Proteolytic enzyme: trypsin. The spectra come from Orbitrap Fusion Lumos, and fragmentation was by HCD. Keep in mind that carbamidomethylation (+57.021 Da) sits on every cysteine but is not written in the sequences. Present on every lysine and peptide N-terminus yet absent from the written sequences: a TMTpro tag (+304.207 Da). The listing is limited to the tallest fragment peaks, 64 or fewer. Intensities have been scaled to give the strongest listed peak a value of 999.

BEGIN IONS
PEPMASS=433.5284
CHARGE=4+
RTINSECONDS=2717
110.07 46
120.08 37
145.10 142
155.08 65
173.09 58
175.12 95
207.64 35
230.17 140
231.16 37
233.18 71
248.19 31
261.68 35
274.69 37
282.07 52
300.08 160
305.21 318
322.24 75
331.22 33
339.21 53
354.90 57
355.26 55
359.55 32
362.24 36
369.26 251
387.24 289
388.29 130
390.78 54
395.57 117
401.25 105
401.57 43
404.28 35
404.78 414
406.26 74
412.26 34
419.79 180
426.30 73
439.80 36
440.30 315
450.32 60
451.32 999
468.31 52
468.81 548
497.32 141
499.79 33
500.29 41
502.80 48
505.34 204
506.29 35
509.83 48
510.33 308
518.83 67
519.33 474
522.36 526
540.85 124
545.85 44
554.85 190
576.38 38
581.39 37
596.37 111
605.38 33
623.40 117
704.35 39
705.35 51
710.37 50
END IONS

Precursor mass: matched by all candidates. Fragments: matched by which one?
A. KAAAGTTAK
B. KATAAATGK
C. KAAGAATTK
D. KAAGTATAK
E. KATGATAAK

D fits best. Matched fragment ions of the b and y series: 9 for A, 3 for B, 5 for C, 11 for D and 7 for E.

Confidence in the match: high, 99%
Assignments: [(451.32, "y1"), (468.81, "b4²⁺"), (522.36, "y2"), (519.33, "b5²⁺"), (404.78, "b2²⁺"), (305.21, "whole tag"), (440.30, "b3²⁺"), (510.33, "b5-H2O²⁺"), (369.26, "b1²⁺"), (505.34, "y2-NH3"), (554.85, "b6²⁺"), (145.10, "internal-TA-CO"), (623.40, "y3"), (596.37, "b7-H2O²⁺"), (155.08, "internal-TA-H2O"), (173.09, "internal-TA"), (545.85, "b6-H2O²⁺"), (261.68, "y2²⁺"), (605.38, "b7²⁺")]